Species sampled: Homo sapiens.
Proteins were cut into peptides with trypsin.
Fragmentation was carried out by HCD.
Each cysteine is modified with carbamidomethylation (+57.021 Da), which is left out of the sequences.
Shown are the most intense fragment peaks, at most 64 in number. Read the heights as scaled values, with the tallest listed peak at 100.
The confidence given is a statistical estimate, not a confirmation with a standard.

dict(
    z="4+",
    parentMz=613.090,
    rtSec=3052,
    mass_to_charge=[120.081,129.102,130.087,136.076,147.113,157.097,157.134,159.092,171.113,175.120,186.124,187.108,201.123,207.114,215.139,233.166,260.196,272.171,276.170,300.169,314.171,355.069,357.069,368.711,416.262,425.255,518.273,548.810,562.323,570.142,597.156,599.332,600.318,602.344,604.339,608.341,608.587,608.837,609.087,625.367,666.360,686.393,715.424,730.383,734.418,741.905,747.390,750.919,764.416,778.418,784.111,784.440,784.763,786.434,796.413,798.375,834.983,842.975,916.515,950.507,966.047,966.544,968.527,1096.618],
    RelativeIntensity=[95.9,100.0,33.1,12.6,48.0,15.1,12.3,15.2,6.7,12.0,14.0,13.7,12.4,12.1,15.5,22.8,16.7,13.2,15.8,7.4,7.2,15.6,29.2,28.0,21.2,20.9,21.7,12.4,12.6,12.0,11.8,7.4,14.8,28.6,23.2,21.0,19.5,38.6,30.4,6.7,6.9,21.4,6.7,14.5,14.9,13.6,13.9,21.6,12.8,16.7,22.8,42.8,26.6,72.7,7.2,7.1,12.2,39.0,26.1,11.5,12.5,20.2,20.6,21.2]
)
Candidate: [Acetyl]-GSFGKVFLAEFKKTNQFFAIK
P(correct): 0.90
Formula: C119H177N27O29
Backbone bonds with an ion: 12 of 20
From protein: Protein kinase C theta type (PRKCQ, Q04759)
Species: Homo sapiens
Neutral mass: 2448.331 Da
Marked peaks: Imm-F 120.081 | y1-H2O 129.102 | y1-NH3 130.087 | y1 147.113 | int(GK) 186.124 | y2 260.196 | int(FK) 276.170 | int(LAE) 314.171 | y6-NH3(2+) 368.711 | y9(2+) 548.810 | y14(3+) 562.323 | b6-H2O 600.318 | y10-NH3(2+) 604.339 | y5-NH3 608.341 | p-H2O(4+) 608.587 | p-NH3(4+) 608.837 | p-NH3(4+) isotope 609.087 | y5 625.367 | y11(2+) 686.393 | y12-H2O(2+) 741.905 | b7-H2O 747.390 | y12(2+) 750.919 | y20(3+) 784.111 | y20(3+) isotope 784.440 | y13(2+) 786.434 | y14(2+) 842.975 | y15(2+) 916.515 | y8-H2O 950.507 | y16(2+) 966.047 | y16(2+) isotope 966.544 | y8 968.527 | y9 1096.618